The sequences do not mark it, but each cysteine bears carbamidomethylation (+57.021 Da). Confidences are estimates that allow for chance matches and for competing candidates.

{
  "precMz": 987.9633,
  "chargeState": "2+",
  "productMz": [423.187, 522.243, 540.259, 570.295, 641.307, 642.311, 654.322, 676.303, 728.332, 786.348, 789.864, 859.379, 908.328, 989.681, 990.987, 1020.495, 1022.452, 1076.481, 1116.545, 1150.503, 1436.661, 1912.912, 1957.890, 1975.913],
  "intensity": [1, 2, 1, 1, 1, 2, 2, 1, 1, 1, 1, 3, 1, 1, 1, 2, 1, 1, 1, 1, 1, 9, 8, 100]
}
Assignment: HGMTLTSMYQNSNIQIH
Confidence in the match: 90%
Could also be: none in contention
Mods: none; Molecular formula: C83H131N25O27S2; Precursor mass error: +1.7 ppm; Bond coverage: 8 of 16; Protein match: Transforming growth factor-beta-induced protein ig-h3 (TGFBI, Q15582); Protein positions: 187-203; Species: Homo sapiens; Cleavage: one end was not made by the enzyme
Fragment matches: 1116.545 [y9] | 540.259 [b5] | 641.307 [b6] | 728.332 [b7] | 859.379 [b8] | 1022.452 [b9] | 1150.503 [b10] | 676.303 [b12(2+)] | 789.864 [b14(2+)] | 522.243 [b5-H2O]

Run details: Biological source: Homo sapiens. Peptides were produced with trypsin as the protease. Mass spectrometer used: timsTOF Pro. Where isotope peaks gave a fragment's charge, it was converted to its singly charged m/z.